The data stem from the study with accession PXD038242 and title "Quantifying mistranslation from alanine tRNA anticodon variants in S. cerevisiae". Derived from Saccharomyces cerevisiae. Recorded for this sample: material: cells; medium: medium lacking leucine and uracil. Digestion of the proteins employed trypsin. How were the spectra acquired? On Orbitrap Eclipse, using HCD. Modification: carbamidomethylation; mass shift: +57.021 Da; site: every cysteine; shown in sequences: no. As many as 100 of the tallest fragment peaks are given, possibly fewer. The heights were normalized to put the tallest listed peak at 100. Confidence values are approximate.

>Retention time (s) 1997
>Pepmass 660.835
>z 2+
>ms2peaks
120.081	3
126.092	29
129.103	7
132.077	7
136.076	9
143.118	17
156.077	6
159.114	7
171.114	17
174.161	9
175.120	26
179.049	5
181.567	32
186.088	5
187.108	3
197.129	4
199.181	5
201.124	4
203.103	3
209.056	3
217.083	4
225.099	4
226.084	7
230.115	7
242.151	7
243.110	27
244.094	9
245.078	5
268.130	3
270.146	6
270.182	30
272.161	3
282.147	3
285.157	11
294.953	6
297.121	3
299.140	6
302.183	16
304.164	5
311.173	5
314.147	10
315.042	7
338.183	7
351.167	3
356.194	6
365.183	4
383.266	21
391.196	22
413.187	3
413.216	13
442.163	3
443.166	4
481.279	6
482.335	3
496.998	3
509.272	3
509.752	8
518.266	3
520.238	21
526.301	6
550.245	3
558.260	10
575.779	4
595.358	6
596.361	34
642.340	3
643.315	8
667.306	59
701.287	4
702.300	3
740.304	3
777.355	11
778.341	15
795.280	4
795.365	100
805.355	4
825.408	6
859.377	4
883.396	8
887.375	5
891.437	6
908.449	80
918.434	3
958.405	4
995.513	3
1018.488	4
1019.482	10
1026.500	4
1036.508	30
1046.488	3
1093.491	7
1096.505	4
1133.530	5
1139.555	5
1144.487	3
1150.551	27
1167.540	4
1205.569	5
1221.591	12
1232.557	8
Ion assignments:
175.120  y1
304.164  y2
391.196  y3
520.238  y4
667.306  y5
795.365  y6
908.449  y7
1036.508  y8
1150.551  y9
575.779  y9 2+
1221.591  y10
171.114  b2
285.157  b3
413.216  b4
526.301  b5
777.355  y6-H2O
778.341  y6-NH3
1018.488  y8-H2O
1019.482  y8-NH3
509.752  y8-H2O 2+
1133.530  y9-NH3
268.130  b3-NH3
509.272  b5-NH3
143.118  a2
186.088  AN internal
217.083  ES internal
242.151  QL internal
243.110  NQ internal
314.147  ANQ internal
356.194  NQL internal
518.266  LQFE internal
120.081  immonium F
Likeliest peptide: VANQLQFESER
Chance of being right: 99%
Other candidates: none close
Modifications: none; Formula: C56H89N17O20; Calculated monoisotopic mass: 1319.6470 Da; Backbone bonds with an ion: 10 of 10; Residues the ladder does not order: none